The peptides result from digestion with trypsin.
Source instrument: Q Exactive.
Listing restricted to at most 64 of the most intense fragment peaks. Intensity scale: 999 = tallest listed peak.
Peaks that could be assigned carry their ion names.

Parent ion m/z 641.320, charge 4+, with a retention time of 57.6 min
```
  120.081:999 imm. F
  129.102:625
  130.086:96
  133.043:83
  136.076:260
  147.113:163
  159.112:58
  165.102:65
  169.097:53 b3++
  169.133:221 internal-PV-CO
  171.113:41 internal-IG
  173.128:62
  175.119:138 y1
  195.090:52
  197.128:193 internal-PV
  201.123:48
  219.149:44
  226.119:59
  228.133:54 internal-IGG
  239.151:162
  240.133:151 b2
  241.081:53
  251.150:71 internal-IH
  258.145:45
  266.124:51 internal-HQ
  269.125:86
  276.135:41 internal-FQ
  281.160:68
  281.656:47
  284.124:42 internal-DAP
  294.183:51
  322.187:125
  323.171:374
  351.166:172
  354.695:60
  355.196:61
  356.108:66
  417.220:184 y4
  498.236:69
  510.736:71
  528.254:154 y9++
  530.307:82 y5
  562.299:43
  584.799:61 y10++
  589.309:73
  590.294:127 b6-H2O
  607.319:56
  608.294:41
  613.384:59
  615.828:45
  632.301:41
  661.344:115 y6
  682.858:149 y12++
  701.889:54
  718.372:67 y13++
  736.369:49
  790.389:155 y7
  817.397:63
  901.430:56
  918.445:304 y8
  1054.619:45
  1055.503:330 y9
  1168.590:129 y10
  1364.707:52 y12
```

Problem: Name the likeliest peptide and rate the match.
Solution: [Gln->pyro-Glu]-QKPDGVFQEDAPVIHQEMIGGQR, highly likely, 90%

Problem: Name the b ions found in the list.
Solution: b2 and b3.